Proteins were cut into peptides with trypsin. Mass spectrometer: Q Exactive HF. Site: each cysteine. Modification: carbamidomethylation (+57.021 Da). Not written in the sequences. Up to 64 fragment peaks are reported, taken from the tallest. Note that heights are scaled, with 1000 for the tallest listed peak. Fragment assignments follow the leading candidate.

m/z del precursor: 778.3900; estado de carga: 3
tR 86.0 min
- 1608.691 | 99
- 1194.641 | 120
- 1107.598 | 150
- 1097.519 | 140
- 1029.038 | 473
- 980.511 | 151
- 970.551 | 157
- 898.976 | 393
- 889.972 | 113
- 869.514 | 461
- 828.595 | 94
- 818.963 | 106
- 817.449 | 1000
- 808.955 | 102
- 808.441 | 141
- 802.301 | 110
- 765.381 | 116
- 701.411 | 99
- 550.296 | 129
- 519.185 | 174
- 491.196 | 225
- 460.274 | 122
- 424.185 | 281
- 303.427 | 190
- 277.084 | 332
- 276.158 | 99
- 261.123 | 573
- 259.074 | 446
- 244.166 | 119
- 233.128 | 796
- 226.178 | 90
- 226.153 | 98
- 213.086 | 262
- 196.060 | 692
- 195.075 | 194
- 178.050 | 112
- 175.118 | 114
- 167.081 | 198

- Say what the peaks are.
  213.086 [b(2)-CH4SO]; 233.128 [int. PY-CO]; 259.074 [b(2)-H2O]; 261.123 [int. PY]; 276.158 [y(2)]; 277.084 [b(2)]; 424.185 [int. PYY]; 460.274 [y(4)]; 519.185 [b(4)-H2O]; 701.411 [y(6)]; 808.441 [y(15)-H2O++]; 817.449 [y(15)++]; 869.514 [y(8)]; 889.972 [y(16)-H2O++]; 898.976 [y(16)++]; 970.551 [y(9)]; 980.511 [y(17)++]; 1029.038 [y(18)++]; 1107.598 [y(10)]; 1194.641 [y(11)]

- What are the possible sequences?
  EM(ox)PYYPLTQSHTPAIQLAEK
Probability correct: 0.99

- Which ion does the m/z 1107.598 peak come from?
  The peak at m/z 1107.598 comes from y(10), that is, the last 10 residues (HTPAIQLAEK), charge 1+.